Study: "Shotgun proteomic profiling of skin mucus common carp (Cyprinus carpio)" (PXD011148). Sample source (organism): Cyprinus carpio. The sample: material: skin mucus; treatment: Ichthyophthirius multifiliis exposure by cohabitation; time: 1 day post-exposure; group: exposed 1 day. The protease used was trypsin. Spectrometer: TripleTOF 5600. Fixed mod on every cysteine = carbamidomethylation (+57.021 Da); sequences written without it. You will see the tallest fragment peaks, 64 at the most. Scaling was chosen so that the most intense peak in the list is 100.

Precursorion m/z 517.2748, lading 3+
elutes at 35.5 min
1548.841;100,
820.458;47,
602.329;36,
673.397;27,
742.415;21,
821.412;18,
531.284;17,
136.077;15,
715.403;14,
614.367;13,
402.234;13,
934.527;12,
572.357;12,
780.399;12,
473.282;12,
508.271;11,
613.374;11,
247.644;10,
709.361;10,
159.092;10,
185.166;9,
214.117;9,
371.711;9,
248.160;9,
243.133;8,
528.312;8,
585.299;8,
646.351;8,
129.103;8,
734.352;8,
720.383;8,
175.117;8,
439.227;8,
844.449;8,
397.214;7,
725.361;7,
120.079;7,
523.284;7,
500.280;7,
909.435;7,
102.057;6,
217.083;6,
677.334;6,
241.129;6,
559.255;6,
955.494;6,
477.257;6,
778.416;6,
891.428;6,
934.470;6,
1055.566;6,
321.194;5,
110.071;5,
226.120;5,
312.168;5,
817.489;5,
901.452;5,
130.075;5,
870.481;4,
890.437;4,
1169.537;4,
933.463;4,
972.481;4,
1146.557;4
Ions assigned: 248.160 = y2, 523.284 = y4, 709.361 = y5, 780.399 = y6, 909.435 = y7, 136.077 = b2^2+, 321.194 = b5^2+, 129.103 = y1-H2O, 891.428 = y7-H2O, 120.079 = imm(F), 159.092 = imm(W)
Sequence: NRKELEAWFQTK, probable
Mods: none; Calculated monoisotopic mass: 1548.8049 Da; Intensity explained: 14%; Residues whose order the peaks leave open: N1-R2, K3-L5, F9-Q10, T11-K12